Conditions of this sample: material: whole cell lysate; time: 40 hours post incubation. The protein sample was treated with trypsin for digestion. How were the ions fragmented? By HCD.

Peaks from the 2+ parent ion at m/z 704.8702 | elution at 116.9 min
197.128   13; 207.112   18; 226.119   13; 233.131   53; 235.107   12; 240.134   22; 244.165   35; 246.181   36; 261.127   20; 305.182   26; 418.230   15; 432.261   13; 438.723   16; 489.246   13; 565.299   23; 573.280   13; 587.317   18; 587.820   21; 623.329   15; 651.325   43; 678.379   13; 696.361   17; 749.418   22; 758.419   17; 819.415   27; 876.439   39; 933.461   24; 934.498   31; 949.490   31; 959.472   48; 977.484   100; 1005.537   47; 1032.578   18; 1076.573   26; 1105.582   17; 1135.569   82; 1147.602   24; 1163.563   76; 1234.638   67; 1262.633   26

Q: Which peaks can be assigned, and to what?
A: SF-CO internal at 207.112, PAG internal at 226.119, SF internal at 235.107, y2 at 246.181, y3 at 432.261, b8^2+ at 438.723, b9^2+ at 489.246, b10-H2O^2+ at 573.280, a5 at 623.329, b5 at 651.325, precursor-NH3^2+ at 696.361, y7 at 758.419, b7 at 819.415, b8 at 876.439, a9 at 949.490, b9-H2O at 959.472, b9 at 977.484, a10 at 1135.569, b10 at 1163.563, a11 at 1234.638, b11 at 1262.633

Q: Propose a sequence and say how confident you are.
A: RYPSFPAGTWVK
Posterior probability: 99%